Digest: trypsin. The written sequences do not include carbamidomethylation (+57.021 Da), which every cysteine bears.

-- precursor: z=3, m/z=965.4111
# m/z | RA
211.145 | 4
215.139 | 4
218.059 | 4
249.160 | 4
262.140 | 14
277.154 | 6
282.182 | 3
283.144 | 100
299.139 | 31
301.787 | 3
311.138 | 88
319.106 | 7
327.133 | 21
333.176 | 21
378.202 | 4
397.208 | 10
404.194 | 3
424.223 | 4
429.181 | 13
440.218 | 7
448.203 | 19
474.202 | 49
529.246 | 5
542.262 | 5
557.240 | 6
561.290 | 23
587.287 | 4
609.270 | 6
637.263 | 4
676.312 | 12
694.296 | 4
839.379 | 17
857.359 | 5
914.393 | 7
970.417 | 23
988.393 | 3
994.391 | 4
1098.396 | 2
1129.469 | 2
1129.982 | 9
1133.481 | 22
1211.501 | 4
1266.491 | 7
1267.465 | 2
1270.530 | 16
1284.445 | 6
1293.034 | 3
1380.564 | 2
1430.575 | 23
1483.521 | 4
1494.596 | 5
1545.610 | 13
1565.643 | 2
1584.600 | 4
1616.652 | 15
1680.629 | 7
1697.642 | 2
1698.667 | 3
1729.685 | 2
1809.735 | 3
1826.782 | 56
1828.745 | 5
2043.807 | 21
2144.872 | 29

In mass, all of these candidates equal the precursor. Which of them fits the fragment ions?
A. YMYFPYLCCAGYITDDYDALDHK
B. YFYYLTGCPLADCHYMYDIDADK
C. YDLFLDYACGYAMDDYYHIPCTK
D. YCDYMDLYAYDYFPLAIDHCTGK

Answer: B
Matched b and y fragment ions: 0 for A, 19 for B, 2 for C and 0 for D.

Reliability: almost certain, 99%
Peaks accounted for:
* 283.144 = a2
* 311.138 = b2
* 1826.782 = y15
* 474.202 = b3
* 299.139 = int(YY-CO)
* 2144.872 = y18
* 1430.575 = y11
* 561.290 = y5
* 970.417 = y8
* 1133.481 = y9
* 333.176 = y3
* 327.133 = int(YY)
* 2043.807 = y17
* 448.203 = y4
* 839.379 = y7
* 1270.530 = y10
* 1616.652 = y13
* 262.140 = y2
* 1545.610 = y12
* 676.312 = y6
* 397.208 = int(PLAD)
* 440.218 = int(YYL)
* 319.106 = int(TGC)
* 609.270 = a4
* 277.154 = int(YL)
* 557.240 = int(PLADC)
* 249.160 = int(YL-CO)
* 215.139 = int(LT)
* 694.296 = int(PLADCH)
* 211.145 = int(PL)
* 587.287 = int(FYYL)
* 218.059 = int(GC)
* 637.263 = b4
* 378.202 = int(YLT)
* 282.182 = int(PLA)
* 1809.735 = y15-NH3
* 1129.469 = y19 2+